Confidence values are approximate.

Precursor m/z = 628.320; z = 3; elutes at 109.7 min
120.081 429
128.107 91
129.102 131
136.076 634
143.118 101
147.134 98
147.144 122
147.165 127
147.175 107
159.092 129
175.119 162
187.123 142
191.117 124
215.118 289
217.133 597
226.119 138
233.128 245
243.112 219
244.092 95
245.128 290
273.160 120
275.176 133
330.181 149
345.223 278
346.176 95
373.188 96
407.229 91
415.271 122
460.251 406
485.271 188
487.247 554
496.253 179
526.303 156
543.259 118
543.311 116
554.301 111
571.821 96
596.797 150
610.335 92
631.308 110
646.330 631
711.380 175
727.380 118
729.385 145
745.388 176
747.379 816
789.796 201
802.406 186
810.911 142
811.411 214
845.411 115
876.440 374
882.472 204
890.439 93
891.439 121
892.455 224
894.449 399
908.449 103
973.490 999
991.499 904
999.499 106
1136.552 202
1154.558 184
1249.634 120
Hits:
1. [Delta:H(2)C(2)]-AFQDKLYPFTWDAVR (prob. 0.85)
2. anything else (prob. 0.15)
Theoretical neutral mass: 1881.9414 Da
Protein: Maltose/maltodextrin-binding periplasmic protein (malE, P0AEX9)
Location: 110-124
Measured neutral mass: 1881.938 Da
Residues whose order the peaks leave open: A1-F2, D4-L6, A13-V14
Peak assignments:
120.081 429 imm F
128.107 91 ?
129.102 131 ?
136.076 634 imm Y
143.118 101 ?
147.134 98 ?
147.144 122 ?
147.165 127 ?
147.175 107 ?
159.092 129 imm W
175.119 162 y1
187.123 142 ?
191.117 124 ?
215.118 289 ?
217.133 597 a2
226.119 138 ?
233.128 245 ?
243.112 219 ?
244.092 95 int. QD
245.128 290 b2
273.160 120 ?
275.176 133 ?
330.181 149 ?
345.223 278 y3
346.176 95 int. PFT
373.188 96 b3
407.229 91 ?
415.271 122 ?
460.251 406 y4
485.271 188 int. QDKL
487.247 554 y8-H2O++
496.253 179 y8++
526.303 156 ?
543.259 118 ?
543.311 116 ?
554.301 111 ?
571.821 96 ?
596.797 150 ?
610.335 92 ?
631.308 110 ?
646.330 631 y5
711.380 175 b6-H2O
727.380 118 ?
729.385 145 b6
745.388 176 ?
747.379 816 y6
789.796 201 ?
802.406 186 ?
810.911 142 y13-H2O++
811.411 214 y13-NH3++
845.411 115 ?
876.440 374 y7-H2O
882.472 204 ?
890.439 93 ?
891.439 121 ?
892.455 224 b7
894.449 399 y7
908.449 103 ?
973.490 999 y8-H2O
991.499 904 y8
999.499 106 ?
1136.552 202 y9-H2O
1154.558 184 y9
1249.634 120 y10-H2O

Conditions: In terms of species, the sample is from Homo sapiens. Sample details: material: recombinant DNMT3A1 (1-427) in complex with H3Kc36me2 nucleosomes; treatment: EDC/sulfo-NHS cross-linking; extract: gel bands above DNMT3A1 1-427, tryptic digest. The proteins were cleaved with trypsin. Recorded on Orbitrap Fusion Lumos.